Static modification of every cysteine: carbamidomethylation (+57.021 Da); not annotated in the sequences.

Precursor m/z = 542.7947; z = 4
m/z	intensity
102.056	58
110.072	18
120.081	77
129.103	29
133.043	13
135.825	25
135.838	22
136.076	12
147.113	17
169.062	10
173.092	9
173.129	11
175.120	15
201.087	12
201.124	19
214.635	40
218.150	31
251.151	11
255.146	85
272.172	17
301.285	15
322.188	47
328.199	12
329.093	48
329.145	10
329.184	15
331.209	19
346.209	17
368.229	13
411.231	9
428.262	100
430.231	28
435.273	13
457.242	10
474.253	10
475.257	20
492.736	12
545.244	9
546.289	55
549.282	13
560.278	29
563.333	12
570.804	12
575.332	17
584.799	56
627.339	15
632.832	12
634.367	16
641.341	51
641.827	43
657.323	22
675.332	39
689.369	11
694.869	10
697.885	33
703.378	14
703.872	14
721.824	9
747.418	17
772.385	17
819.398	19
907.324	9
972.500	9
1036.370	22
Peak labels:
* 102.056 = imm(E)
* 110.072 = imm(H)
* 129.103 = y1-H2O
* 147.113 = y1
* 201.124 = y2-NH3
* 218.150 = y2
* 322.188 = b3
* 328.199 = y3-H2O
* 329.145 = int(QAE)
* 329.184 = y3-NH3
* 346.209 = y3
* 435.273 = b4
* 457.242 = y4-H2O
* 475.257 = y4
* 546.289 = y5
* 563.333 = b5
* 584.799 = b11++
* 632.832 = b12-NH3++
* 634.367 = b6
* 641.341 = b12++
* 657.323 = y6-H2O
* 675.332 = y6
* 689.369 = b13-NH3++
* 694.869 = y13-NH3++
* 697.885 = b13++
* 703.378 = y13++
* 747.418 = b14++
Ranked matches:
#1 AIHIQAENGPHLLVEAEQAK - firm, 99%
PTMs: none; Calculated monoisotopic mass: 2167.1386 Da; Mass error: +5.1 ppm; Explained intensity: 44%; Measured neutral mass: 2167.150 Da; Order not fixed by the main ion series: A1-H3, N8-H11

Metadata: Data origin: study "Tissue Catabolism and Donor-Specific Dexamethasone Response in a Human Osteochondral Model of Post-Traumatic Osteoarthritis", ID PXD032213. Sample origin: Homo sapiens. Sample conditions: material: articular cartilage; clinical group: normal (Collins grade 0-1); treatment: no treatment; time: 21 days culture; medium: low-glucose phenol red-free DMEM. The digest was prepared with trypsin. Run on Q Exactive HF-X, fragmented with HCD.